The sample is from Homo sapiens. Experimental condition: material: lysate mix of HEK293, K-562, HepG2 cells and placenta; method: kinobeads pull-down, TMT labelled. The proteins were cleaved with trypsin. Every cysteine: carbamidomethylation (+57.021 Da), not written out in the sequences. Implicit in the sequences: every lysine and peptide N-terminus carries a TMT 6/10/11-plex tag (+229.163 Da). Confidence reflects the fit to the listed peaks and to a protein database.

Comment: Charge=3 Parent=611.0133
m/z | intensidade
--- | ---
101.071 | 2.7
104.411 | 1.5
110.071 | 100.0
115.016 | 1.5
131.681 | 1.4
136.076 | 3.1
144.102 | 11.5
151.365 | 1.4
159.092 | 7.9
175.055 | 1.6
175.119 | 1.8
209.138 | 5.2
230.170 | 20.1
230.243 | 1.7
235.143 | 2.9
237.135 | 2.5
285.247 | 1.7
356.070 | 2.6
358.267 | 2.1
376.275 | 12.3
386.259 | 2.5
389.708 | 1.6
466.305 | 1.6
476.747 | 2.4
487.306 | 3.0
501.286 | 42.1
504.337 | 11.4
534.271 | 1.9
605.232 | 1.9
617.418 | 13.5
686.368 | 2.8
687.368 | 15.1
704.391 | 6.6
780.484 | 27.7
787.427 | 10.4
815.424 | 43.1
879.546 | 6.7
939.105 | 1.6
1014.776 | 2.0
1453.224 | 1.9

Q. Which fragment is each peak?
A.
- 376.275: y1
- 504.337: y2
- 617.418: y3
- 780.484: y4
- 879.546: y5
- 386.259: b2
- 501.286: b3
- 687.368: b4
- 815.424: b5
- 476.747: b6²⁺
- 487.306: y2-NH3
- 358.267: a2
- 787.427: a5
- 209.138: int(HV-CO)
- 237.135: int(HV)
- 101.071: imm Q
- 110.071: imm H
- 136.076: imm Y
- 159.092: imm W
- 230.170: intact tag

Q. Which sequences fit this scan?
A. GVDWQHVYLQK - 99%

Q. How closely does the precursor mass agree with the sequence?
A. Computed m/z 611.0137, giving -0.7 ppm error.

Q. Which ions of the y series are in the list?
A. y1, y2, y3, y4 and y5.

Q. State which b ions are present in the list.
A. b2, b3, b4, b5 and b6.

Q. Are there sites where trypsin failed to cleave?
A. None were missed.